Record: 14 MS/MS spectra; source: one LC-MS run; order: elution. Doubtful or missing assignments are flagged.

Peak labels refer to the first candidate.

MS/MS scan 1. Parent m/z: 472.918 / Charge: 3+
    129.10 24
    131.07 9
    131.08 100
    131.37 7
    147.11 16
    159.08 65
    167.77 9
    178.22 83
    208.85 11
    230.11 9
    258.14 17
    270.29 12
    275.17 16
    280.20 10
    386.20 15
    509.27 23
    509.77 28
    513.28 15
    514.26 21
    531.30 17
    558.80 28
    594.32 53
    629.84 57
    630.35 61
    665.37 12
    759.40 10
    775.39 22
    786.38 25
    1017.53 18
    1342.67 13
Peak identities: a2+ (131.08), b2+ (159.08), y10++ 13C (630.35), y10++ (629.84), y9++ (594.32), y7++ 13C (509.77), y8++ (558.80), y1-H2O+ (129.10), y7++ (509.27), y6+ (775.39), y7+ (1017.53), y2-NH3+ (258.14), y1+ (147.11), y2+ (275.17), y3-H2O+ (386.20), y11++ (665.37), b3+ (230.11)
Putative IDs:
  SAAAVK[+114.0429]NEKEQK	90%
  SAAAVKNEK[+114.0429]EQK	5%
The peaks do not settle the modification site.
Monoisotopic mass: 1415.7369 Da
Share of listed intensity explained: 70%
Observed mass: 1415.732 Da
Order taken from the database: N7-E10

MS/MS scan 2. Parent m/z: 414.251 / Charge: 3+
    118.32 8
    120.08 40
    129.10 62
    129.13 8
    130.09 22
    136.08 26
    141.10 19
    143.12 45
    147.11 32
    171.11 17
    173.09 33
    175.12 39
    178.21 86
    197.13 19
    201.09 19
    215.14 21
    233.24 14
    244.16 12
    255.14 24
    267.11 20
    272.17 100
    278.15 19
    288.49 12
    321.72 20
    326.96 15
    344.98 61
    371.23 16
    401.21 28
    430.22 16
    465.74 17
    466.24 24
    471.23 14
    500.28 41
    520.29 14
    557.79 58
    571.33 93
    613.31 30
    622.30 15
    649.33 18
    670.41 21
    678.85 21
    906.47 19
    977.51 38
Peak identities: y2+ (272.17), y5+ (571.33), y4+ (500.28), y1+ (175.12), y3+ (401.21), y2-NH3+ (255.14), b2+ (371.23)
Putative IDs:
  KK[+114.0429]SIVAVEPR	80%
  K[+114.0429]KSIVAVEPR	20%
The peaks do not settle the modification site.
Observed mass: 1239.731 Da

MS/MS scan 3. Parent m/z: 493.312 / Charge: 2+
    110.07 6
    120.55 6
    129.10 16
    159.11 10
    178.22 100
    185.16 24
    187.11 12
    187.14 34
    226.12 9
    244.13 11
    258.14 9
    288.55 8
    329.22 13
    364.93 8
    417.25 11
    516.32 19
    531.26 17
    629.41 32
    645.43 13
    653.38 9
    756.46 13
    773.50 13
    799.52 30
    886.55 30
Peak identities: y4+ (629.41), y7+ (886.55), y6+ (799.52), y3+ (516.32), b2+ (187.11), b3+ (244.13), a2+ (159.11), internal SGI (258.14), b3-H2O+ (226.12)
Putative IDs:
  VSGILVK[+114.0429]R	99%
Monoisotopic mass: 984.6080 Da
Share of listed intensity explained: 36%
Observed mass: 984.609 Da
Order taken from the database: V6-R8

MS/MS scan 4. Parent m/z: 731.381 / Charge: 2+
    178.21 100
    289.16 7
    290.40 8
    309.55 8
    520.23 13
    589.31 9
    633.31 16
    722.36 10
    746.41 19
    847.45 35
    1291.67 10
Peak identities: y7+ (847.45), y6+ (746.41), y5+ (633.31), y4+ (520.23), y10+ (1291.67), precursor-H2O++ (722.36)
Putative IDs:
  VADSK[+114.0429]TLLESER	90%
Monoisotopic mass: 1460.7471 Da
Share of listed intensity explained: 44%
Observed mass: 1460.747 Da
Order taken from the database: V1-A2, D3-K5, E9-R12

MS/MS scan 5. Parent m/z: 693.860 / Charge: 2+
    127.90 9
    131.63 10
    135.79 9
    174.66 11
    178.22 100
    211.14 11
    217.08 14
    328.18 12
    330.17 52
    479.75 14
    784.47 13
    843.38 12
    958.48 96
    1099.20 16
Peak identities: y7+ (958.48), b3+ (330.17), b2+ (217.08), y7++ (479.75)
Putative IDs:
  TDLVPEEDVK[+114.0429]K	80%
  TDLVPEEDVKK[+114.0429]	10%
The peaks do not settle the modification site.
Observed mass: 1385.705 Da

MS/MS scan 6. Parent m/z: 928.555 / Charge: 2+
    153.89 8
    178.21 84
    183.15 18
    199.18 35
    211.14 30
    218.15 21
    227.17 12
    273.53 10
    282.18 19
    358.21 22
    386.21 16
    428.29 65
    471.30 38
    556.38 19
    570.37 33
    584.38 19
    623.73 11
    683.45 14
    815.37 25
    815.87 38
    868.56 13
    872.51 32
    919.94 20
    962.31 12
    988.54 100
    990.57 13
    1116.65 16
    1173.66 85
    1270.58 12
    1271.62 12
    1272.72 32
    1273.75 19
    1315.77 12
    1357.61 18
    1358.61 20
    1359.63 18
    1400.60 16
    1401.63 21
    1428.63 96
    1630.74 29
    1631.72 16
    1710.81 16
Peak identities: y9+ (988.54), y11+ (1173.66), b4+ (471.30), internal PLFLV (570.37), y12+ (1272.72), b2+ (211.14), internal PLF (358.21), y2+ (218.15), b5+ (584.38), a5+ (556.38), a2+ (183.15), y10+ (1116.65), b6+ (683.45), b8+ (868.56)
Putative IDs:
  IPLFLVGKPGSSK[+114.0429]SLAK	90%
Monoisotopic mass: 1855.0931 Da
Share of listed intensity explained: 40%
Observed mass: 1855.095 Da
Order taken from the database: I1-P2, L3-F4, P9-L15, A16-K17

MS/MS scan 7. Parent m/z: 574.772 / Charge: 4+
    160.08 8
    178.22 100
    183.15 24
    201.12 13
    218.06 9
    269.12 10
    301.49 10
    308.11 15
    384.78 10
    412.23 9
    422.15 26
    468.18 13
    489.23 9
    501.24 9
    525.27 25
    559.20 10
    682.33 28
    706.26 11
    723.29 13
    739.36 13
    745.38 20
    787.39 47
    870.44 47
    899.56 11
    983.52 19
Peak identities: y7+ (870.44), y13++ (787.39), y11++ (682.33), b3+ (422.15), y13+++ (525.27), y8+ (983.52), b2+ (308.11), b6+ (723.29), y2-NH3+ (201.12), b6-NH3+ (706.26), internal NPG (269.12), b5-NH3+ (559.20), internal GC[+57.0215] (218.06), y4+ (412.23)
Putative IDs:
  FC[+57.0215]NPGFPIGC[+57.0215]YITDK[+114.0429]GHAK	90%
Monoisotopic mass: 2295.0565 Da
Share of listed intensity explained: 56%
Observed mass: 2295.059 Da
Order taken from the database: F1-C2, P4-F6, P7-I8, G9-Y11, T13-K15, G16-K19

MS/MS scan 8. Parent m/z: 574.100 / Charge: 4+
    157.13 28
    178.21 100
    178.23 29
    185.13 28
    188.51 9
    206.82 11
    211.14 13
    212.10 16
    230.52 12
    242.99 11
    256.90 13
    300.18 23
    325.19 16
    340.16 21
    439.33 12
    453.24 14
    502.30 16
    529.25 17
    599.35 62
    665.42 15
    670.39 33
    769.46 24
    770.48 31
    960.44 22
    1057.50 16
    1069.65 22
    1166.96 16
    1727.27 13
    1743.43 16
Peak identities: y5+ (599.35), y6+ (670.39), b2+ (185.13), a2+ (157.13), y7+ (769.46), y5++ (300.18), internal PNQ (340.16), b4-H2O+ (325.19), y4+ (502.30), internal PNQL (453.24)
Putative IDs:
  ALASLGK[+114.0429]PLHPLLVVAPNQLK	90%
Monoisotopic mass: 2292.3682 Da
Share of listed intensity explained: 40%
Observed mass: 2292.371 Da
Order taken from the database: A1-L2, A3-V14, N18-K21

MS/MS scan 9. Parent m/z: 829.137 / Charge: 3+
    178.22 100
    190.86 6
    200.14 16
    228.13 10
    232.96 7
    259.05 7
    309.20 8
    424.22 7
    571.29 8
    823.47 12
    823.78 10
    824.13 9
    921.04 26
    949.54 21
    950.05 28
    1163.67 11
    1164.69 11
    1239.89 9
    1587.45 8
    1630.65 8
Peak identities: y17++ 13C (950.05), y16++ (921.04), y17++ (949.54), a2+ (200.14), precursor-NH3+++ (823.47), y10+ (1163.67), b2+ (228.13), b5-NH3+ (571.29), b3-H2O+ (309.20), b4-NH3+ (424.22)
Putative IDs:
  QVVNFGPGPAK[+114.0429]LPHSVLLEIQK	60%
Observed mass: 2484.389 Da

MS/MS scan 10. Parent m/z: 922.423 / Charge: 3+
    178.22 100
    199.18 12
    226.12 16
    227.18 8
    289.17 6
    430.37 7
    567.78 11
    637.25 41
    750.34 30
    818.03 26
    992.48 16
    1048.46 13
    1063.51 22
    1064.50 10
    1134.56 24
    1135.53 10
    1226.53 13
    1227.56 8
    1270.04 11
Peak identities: y5+ (637.25), y6+ (750.34), y21+++ (818.03), y9+ (1134.56), y8+ (1063.51), internal PQ (226.12), y7+ (992.48), y21++ (1226.53), y18++ (1048.46), a2+ (199.18), y9++ (567.78), y22++ (1270.04), b2+ (227.18), y2+ (289.17)
Putative IDs:
  LLSPQMSGEEEDSDLAAK[+114.0429]LGMC[+57.0215]NR	90%
Monoisotopic mass: 2764.2466 Da
Share of listed intensity explained: 65%
Observed mass: 2764.247 Da
Order taken from the database: P4-M6, S7-L15, G20-C22, N23-R24

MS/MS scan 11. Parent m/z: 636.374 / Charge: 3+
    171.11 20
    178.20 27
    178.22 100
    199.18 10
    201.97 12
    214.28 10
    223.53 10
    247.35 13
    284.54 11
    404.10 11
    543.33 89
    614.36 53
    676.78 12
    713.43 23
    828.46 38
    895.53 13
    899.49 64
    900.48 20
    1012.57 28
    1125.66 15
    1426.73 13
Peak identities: y5+ (543.33), y9+ (899.49), y6+ (614.36), y8+ (828.46), y10+ (1012.57), y7+ (713.43), b2+ (171.11), y11+ (1125.66), b8+ (895.53)
Putative IDs:
  GIQGLAK[+114.0429]LIADVAPSAIR	90%
Monoisotopic mass: 1906.1000 Da
Share of listed intensity explained: 58%
Observed mass: 1906.100 Da
Order taken from the database: G1-I2, Q3-K7, P14-R18

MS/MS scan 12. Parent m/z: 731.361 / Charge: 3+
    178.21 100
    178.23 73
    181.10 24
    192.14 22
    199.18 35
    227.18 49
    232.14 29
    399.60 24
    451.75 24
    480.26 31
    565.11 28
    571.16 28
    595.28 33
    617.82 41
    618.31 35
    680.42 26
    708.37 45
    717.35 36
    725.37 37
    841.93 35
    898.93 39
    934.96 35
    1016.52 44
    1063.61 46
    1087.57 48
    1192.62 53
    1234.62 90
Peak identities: y8+ (1192.62), y7+ (1063.61), y5+ (708.37), y13++ (898.93), precursor-H2O+++ (725.37), y4+ (595.28), y3+ (480.26)
Putative IDs:
  QPVADDTC[+57.0215]LEK[+114.0429]LLDWFK	90%
Monoisotopic mass: 2191.0620 Da
Share of listed intensity explained: 26%
Observed mass: 2191.061 Da
Order taken from the database: Q1-A4, D5-L9, K11-L12, W15-K17

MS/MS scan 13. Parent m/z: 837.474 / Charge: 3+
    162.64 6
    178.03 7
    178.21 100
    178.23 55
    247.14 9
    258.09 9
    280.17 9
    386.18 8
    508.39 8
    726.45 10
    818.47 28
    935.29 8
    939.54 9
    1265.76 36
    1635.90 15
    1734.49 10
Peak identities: y10+ (1265.76), y13++ (818.47), y6+ (726.45), b2+ (247.14)
Putative IDs:
  VFLDLSSLPC[+57.0215]IPLSK[+114.0429]PVELLR	60%
Observed mass: 2509.400 Da

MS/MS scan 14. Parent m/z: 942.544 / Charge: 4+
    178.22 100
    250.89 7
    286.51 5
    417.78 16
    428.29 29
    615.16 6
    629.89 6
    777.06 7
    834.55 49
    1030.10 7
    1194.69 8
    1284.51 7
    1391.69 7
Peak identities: y8+ (834.55), y4+ (428.29), y8++ (417.78), y11+ (1194.69)
Putative IDs:
  VK[+114.0429]PIVAKLIAALSTPSQQVQESVASC[+57.0215]LPPLVPAIK	30%
  VKPIVAK[+114.0429]LIAALSTPSQQVQESVASC[+57.0215]LPPLVPAIK	30%
The peaks do not settle the modification site.
Observed mass: 3766.147 Da

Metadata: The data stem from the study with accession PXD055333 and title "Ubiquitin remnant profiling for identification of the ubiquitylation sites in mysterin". This sample is of Homo sapiens origin. Experimental condition: strain: HEK293T; material: cells; genotype: mysterin RZ finger mutant (H4509A) overexpression; extract: K-ε-GG ubiquitin remnant peptide enrichment. Proteolysis was carried out with trypsin. The peptide ions were fragmented by HCD; the mass spectrometer was Orbitrap Fusion Lumos.